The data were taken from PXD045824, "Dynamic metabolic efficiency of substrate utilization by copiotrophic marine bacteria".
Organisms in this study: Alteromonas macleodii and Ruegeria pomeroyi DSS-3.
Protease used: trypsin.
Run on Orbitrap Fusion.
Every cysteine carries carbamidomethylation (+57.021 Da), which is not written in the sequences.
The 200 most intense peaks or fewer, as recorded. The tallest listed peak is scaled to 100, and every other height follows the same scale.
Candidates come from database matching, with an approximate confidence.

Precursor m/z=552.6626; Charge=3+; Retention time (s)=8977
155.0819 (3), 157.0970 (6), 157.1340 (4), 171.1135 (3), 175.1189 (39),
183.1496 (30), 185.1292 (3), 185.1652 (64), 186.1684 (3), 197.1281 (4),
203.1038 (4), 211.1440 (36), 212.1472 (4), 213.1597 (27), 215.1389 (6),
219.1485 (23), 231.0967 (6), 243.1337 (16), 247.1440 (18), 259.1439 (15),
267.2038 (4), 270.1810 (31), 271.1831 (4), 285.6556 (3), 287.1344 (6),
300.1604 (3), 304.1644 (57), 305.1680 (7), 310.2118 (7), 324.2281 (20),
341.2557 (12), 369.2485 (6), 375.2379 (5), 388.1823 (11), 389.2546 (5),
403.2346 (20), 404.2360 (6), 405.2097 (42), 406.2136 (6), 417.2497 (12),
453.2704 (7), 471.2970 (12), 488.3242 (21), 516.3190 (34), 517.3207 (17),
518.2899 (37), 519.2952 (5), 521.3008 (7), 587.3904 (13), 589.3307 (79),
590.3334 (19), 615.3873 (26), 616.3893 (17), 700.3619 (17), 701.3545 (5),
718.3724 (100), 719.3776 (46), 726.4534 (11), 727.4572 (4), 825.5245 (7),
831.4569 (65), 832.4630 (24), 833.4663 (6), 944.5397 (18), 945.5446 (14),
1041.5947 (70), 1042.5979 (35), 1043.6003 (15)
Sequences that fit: {"VLGVFVPLIEALTER": 0.99}
Modified residues: none
Precursor mass error: +0.1 ppm
Matched intensity: 95%
Backbone bonds with an ion: 13 of 14
Order not shown by the fragments: V1-L2
Assigned peaks: y6 718.3724; y5 589.3307; y9 1041.5947; y7 831.4569; a2 185.1652; y2 304.1644; y6 13C 719.3776; y3 405.2097; y1 175.1189; y4 518.2899; int PL 211.1440; y9 13C 1042.5979; b5 516.3190; b3 270.1810; int PL-CO 183.1496; b2 213.1597; b6 615.3873; y7 13C 832.4630; int VF-CO 219.1485; a5 488.3242; int PLI 324.2281; int GVFV 403.2346; y5 13C 590.3334; int VF 247.1440; y8 944.5397; y6-H2O 700.3619; b6 13C 616.3893; b5 13C 517.3207; int IE 243.1337; y9 13C2 1043.6003; y8 13C 945.5446; a6 587.3904; int LGVF 417.2497; a4 341.2557; y3-NH3 388.1823; b8 825.5245; int PLIE 453.2704; y9++ 521.3008; y2 13C 305.1680; int VPL 310.2118; b4 369.2485; int GV 157.0970; y2-NH3 287.1344; y3 13C 406.2136; int LT 215.1389; y7 13C2 833.4663; int TE 231.0967; int GVFV 13C 404.2360; y4 13C 519.2952; int PL 13C 212.1472; int VP 197.1281; b3 13C 271.1831; int TE-CO 203.1038; int AL-CO 157.1340; a2 13C 186.1684; int AL 185.1292; int LG 171.1135